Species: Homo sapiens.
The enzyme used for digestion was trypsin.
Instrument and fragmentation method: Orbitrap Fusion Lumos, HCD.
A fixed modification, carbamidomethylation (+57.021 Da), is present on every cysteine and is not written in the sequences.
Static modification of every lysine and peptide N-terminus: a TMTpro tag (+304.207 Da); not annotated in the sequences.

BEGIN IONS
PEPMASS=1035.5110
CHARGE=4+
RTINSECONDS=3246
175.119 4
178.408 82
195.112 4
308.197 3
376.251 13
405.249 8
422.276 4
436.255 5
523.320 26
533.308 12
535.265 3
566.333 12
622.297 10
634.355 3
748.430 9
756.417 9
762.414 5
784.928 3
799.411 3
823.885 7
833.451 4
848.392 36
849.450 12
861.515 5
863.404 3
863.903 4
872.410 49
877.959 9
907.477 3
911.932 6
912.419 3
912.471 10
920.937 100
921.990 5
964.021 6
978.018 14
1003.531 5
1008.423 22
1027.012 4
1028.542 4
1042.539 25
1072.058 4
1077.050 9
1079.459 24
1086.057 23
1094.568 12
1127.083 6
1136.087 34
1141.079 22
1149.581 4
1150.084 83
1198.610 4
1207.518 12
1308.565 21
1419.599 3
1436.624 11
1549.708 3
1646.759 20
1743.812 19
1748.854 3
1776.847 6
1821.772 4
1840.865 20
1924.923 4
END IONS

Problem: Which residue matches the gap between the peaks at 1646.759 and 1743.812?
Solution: Difference 97.053, in line with proline (P) (residue mass 97.053).

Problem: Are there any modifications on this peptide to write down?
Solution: No reportable modification.

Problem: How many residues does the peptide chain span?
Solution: It contains 36 residues.

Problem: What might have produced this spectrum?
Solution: AFPQLGGRPGPEGEGSLESQPPPLQTQACPESSCLR
Confidence in the match: near certain, 99%

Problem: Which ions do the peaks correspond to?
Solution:
- y1, 175.119
- int(PP), 195.112
- int(PPL), 308.197
- b1, 376.251
- int(PPPL), 405.249
- int(PPLQ), 436.255
- b2, 523.320
- int(PPPLQ), 533.308
- y4, 535.265
- b8^2, 566.333
- y5, 622.297
- int(PPPLQT), 634.355
- b4, 748.430
- b12^2, 756.417
- b13^2, 784.928
- y14^2, 823.885
- y7, 848.392
- b14^2, 849.450
- b5, 861.515
- y15-H2O^2, 863.404
- y15-NH3^2, 863.903
- y15^2, 872.410
- b15^2, 877.959
- y16-H2O^2, 911.932
- y16-NH3^2, 912.419
- b16-H2O^2, 912.471
- y16^2, 920.937
- b17^2, 978.018
- y8, 1008.423
- b18^2, 1042.539
- b19-H2O^2, 1077.050
- y9, 1079.459
- b19^2, 1086.057
- b20-H2O^2, 1141.079
- b20^2, 1150.084
- b21^2, 1198.610
- y10, 1207.518
- y11, 1308.565
- y12-NH3, 1419.599
- y12, 1436.624
- y13, 1549.708
- y14, 1646.759
- y15, 1743.812
- y16, 1840.865

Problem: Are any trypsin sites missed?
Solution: No missed cleavages.

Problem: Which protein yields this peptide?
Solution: Protein HEXIM1 (HEXIM1, O94992), residues 51 to 86.